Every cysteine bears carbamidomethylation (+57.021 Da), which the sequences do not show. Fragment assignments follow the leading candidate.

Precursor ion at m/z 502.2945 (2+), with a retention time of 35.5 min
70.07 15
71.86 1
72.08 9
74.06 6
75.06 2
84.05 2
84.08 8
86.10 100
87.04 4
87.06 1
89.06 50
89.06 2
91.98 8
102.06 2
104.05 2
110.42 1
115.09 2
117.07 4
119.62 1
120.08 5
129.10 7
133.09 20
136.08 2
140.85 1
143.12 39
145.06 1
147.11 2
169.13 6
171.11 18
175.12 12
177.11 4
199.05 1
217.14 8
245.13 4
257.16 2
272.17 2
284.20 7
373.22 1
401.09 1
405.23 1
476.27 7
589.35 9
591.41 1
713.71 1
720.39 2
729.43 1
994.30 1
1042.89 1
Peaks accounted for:
immonium V: 72.08
immonium L/I: 86.10
immonium M: 104.05
a2: 143.12
b2: 171.11
y1: 175.12
int. LM-CO: 217.14
int. LM: 245.13
y2-NH3: 257.16
b3: 284.20
y3: 405.23
y4: 476.27
y5: 589.35
y6: 720.39
Best match: GILMIAMVR
Conf.: near certain, 99%
Modified residues: none
Monoisotopic mass: 1002.5718 Da
Precursor mass error: +2.6 ppm
Protein match: Ketol-acid reductoisomerase (NADP(+)) (ilvC, A0ABR9Z3U1)
Protein's organism: Vibrio anguillarum
Observed mass: 1002.574 Da

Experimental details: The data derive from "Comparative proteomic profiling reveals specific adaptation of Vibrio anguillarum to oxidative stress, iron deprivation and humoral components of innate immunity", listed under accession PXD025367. The sample was taken from Vibrio anguillarum. Proteolytic enzyme: trypsin. Acquisition details: instrument Q Exactive, fragmentation HCD.